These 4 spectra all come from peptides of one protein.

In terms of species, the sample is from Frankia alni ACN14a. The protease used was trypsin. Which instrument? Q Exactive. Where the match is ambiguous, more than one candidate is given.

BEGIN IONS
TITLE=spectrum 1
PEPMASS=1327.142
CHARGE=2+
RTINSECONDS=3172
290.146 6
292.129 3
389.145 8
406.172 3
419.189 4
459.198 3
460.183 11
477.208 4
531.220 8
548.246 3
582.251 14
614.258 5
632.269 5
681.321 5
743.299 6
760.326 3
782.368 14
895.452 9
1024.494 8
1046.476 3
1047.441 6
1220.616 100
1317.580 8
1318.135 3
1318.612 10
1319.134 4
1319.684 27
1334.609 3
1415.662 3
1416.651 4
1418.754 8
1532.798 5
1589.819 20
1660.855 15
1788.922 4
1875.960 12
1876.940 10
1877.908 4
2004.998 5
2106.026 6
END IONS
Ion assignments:
- y2 +DR, 290.146
- y3 +E, 419.189
- y4 +Y, 582.251
- y5 +V, 681.321
- y6 +T, 782.368
- y7 +I, 895.452
- y8 +E, 1024.494
- y10 +PV, 1220.616
- y11 +V, 1319.684
- y12 +V, 1418.754
- y13 +N, 1532.798
- y14 +G, 1589.819
- y15 +A, 1660.855
- y16 +Q, 1788.922
- y17 +S, 1875.960
- y18 +E, 2004.998
- y19 +T, 2106.026
- b2 +QY, 292.129
- b3 +N, 406.172
- b4 +A, 477.208
- b5 +A, 548.246
- b13, 1334.609
- b3-NH3, 389.145
- b4-H2O, 459.198
- b4-NH3, 460.183
- b5-NH3, 531.220
- b6-NH3, 632.269
- b7-H2O, 760.326
- b10-NH3, 1047.441
- b13-NH3, 1317.580
- b14-H2O, 1415.662
- b14-NH3, 1416.651
- parent-H2O^2+, 1318.135
Shortlist:
1. QYNAATESQAGNVVPVEITVYEDR, almost certain, 99%

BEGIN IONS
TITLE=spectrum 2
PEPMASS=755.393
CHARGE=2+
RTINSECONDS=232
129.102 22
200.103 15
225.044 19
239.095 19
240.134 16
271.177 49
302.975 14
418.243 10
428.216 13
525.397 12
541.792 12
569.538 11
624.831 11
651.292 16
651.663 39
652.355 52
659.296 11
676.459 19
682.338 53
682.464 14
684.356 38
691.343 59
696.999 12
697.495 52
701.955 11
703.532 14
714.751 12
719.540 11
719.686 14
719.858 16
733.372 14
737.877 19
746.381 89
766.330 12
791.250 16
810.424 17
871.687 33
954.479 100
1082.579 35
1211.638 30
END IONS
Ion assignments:
- y3 +RDK, 418.243
- y5 +PH, 652.355
- y7 +GT, 810.424
- y9 +GS, 954.479
- y10 +K, 1082.579
- y10^2+, 541.792
- y13^2+ +GVE, 684.356
- b3 +AAG, 200.103
- b5 +VE, 428.216
- b13^2+, 624.831
- b14^2+ +D, 682.338
- y1-H2O, 129.102
Shortlist:
1. AAGVEKGSGTPHRDK, almost certain, 99%

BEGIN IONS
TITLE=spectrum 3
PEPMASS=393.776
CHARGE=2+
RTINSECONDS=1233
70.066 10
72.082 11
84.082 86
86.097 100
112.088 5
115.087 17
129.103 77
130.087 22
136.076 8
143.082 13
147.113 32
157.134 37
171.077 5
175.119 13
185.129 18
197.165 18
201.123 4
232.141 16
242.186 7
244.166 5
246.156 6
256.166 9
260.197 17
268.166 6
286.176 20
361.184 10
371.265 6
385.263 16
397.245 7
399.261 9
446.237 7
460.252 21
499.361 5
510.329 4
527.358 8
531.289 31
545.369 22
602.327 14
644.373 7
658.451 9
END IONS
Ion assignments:
- y1 +K, 147.113
- y2 +I, 260.197
- y5 +TAI, 545.369
- y6 +I, 658.451
- b2 +KI, 242.186
- b5 +TAI, 527.358
- y1-H2O, 129.103
- y1-NH3, 130.087
- b4-NH3, 397.245
- b5-NH3, 510.329
- a5, 499.361
- parent-NH3^2+, 385.263
- internal-ITA-H2O, 268.166
- internal-ITA, 286.176
- internal-ITAI, 399.261
- Imm-K-NH3, 84.082
- Imm-L/I, 86.097
Shortlist:
1. KITAIIK, almost certain, 99%

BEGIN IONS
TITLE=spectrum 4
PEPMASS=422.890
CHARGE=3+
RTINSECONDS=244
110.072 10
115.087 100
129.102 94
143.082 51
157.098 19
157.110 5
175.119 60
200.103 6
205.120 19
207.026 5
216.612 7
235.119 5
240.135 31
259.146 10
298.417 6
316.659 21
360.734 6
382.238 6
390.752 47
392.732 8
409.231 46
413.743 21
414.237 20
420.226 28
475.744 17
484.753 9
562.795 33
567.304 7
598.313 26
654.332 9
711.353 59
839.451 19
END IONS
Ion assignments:
- y1 +R, 175.119
- y3 +PH, 409.231
- y3^2+, 205.120
- y5 +GT, 567.304
- y6 +S, 654.332
- y7 +G, 711.353
- y8 +K, 839.451
- y8^2+, 420.226
- y9^2+ +E, 484.753
- y11^2+ +GV, 562.795
- y12^2+ +A, 598.313
- b2 +AA, 143.082
- b3 +G, 200.103
- y1-H2O, 157.110
- y9-H2O^2+, 475.744
- a2, 115.087
- internal-GV-CO, 129.102
- internal-GV, 157.098
- internal-PH, 235.119
- internal-GVEK, 414.237
- Imm-H, 110.072
Shortlist:
1. AAGVEKGSGTPHR, almost certain, 99%

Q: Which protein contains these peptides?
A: Large ribosomal subunit protein uL11 (rplK, Q0RRT6).

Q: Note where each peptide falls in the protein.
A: KITAIIK (7-13), QYNAATESQAGNVVPVEITVYEDR (44-67), AAGVEKGSGTPHR (85-97), AAGVEKGSGTPHRDK (85-99).

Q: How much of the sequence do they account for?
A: 46 of 144 residues, which is 32%.